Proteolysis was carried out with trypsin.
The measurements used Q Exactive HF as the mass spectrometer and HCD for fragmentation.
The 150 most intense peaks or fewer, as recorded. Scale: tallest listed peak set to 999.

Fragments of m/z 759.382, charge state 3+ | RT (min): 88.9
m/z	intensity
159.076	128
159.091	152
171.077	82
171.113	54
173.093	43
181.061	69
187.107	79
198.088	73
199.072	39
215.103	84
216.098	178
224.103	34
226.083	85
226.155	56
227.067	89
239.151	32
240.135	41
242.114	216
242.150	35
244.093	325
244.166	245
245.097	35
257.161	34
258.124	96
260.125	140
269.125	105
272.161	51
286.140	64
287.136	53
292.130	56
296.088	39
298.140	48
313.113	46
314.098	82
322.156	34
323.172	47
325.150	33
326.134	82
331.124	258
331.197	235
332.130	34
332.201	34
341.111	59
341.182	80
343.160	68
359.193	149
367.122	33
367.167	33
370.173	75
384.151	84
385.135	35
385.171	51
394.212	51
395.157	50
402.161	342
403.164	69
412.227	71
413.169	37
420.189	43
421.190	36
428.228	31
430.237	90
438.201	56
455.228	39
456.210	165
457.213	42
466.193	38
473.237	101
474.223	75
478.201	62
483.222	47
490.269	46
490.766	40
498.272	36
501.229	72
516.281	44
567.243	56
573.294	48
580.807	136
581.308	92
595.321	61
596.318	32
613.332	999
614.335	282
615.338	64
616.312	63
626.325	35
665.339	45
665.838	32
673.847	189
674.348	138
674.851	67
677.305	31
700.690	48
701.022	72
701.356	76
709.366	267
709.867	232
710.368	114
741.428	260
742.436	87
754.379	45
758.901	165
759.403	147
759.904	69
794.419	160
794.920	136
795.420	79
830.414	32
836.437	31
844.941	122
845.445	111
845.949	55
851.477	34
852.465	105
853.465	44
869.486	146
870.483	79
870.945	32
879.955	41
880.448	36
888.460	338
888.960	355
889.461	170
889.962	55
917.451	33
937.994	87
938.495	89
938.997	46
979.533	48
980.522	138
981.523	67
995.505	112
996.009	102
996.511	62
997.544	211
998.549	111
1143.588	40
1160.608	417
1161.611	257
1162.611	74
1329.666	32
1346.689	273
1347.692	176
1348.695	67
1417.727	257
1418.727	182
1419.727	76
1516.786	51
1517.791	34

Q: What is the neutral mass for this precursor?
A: First m/z − 1.00728, then × 3: 2275.124 Da.

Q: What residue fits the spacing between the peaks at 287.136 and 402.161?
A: The residue matching the gap of 115.025 is aspartate (D), residue mass 115.027.

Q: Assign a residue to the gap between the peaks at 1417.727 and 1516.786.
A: Gap of 99.059 observed, consistent with residue mass 99.068 for valine (V).

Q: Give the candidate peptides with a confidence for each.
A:
* ASQDVSTAVAWYQQKPGQSPK (prob. 99%)

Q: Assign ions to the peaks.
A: 613.332 (y6), 1160.608 (y10), 888.960 (y16++ 13C), 402.161 (b4), 888.460 (y16++), 244.093 (internal QD), 614.335 (y6 13C), 1346.689 (y11), 709.366 (y12++), 741.428 (y7), 331.124 (internal SQD), 1161.611 (y10 13C), 1417.727 (y12), 244.166 (y2), 331.197 (y3), 709.867 (y12++ 13C), 242.114 (internal STA-H2O), 997.544 (y9), 673.847 (y11++), 1418.727 (y12 13C), 216.098 (internal SQ), 1347.692 (y11 13C), 889.461 (y16++ 13C2), 794.419 (y14++), 159.091 (immonium W), 359.193 (internal VSTA), 869.486 (y8), 260.125 (internal STA), 674.348 (y11++ 13C), 980.522 (y9-NH3), 794.920 (y14++ 13C), 580.807 (y10++), 159.076 (b2), 844.941 (y15++), 710.368 (y12++ 13C2), 995.505 (y18++), 998.549 (y9 13C), 845.445 (y15++ 13C), 852.465 (y8-NH3), 269.125 (b3-H2O), 996.009 (y18++ 13C), 473.237 (a5), 258.124 (internal AW), 581.308 (y10++ 13C), 938.495 (y17++ 13C), 742.436 (y7 13C), 937.994 (y17++), 384.151 (b4-H2O), 215.103 (internal DV), 187.107 (internal VS), 870.483 (y8 13C), 795.420 (y14++ 13C2), 1419.727 (y12 13C2), 370.173 (internal PGQS), 1162.611 (y10 13C2), 198.088 (internal SQ-H2O), 501.229 (b5), 403.164 (b4 13C), 343.160 (internal QDV), 674.851 (y11++ 13C2), 1348.695 (y11 13C2), 981.523 (y9-NH3 13C), 615.338 (y6 13C2), 996.511 (y18++ 13C2), 595.321 (y6-H2O), 226.155 (y2-H2O), 292.130 (internal YQ), 845.949 (y15++ 13C2), 889.962 (y16++ 13C3), 171.113 (internal AV), 287.136 (b3), 1516.786 (y13), 272.161 (internal TAV), 979.533 (y9-H2O), 483.222 (b5-H2O), 490.269 (y9-H2O++), 938.997 (y17++ 13C2), 313.113 (internal SQD-H2O), 665.339 (y11-NH3++), 516.281 (y5), 853.465 (y8-NH3 13C), 420.189 (internal YQQ), 173.093 (internal TA), 1143.588 (y10-NH3), 421.190 (internal AWY), 498.272 (y5-H2O), 385.135 (b4-NH3), 245.097 (internal QD 13C), 242.150 (internal AVA), 1517.791 (y13 13C), 851.477 (y8-H2O), 332.201 (y3 13C), 332.130 (internal SQD 13C), 257.161 (internal QK), 596.318 (y6-H2O 13C), 1329.666 (y11-NH3), 665.838 (y11-NH3++ 13C), 836.437 (y15-NH3++), 428.228 (internal AVAW)

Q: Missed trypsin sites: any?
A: The peptide contains none.

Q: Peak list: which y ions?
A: y2, y3, y5, y6, y7, y8, y9, y10, y11, y12, y13, y14, y15, y16, y17 and y18.

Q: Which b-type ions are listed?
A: b2, b3, b4 and b5.

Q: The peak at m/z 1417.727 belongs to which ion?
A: That's y12 at m/z 1417.727, in other words the last 12 residues (AWYQQKPGQSPK), charge 1+.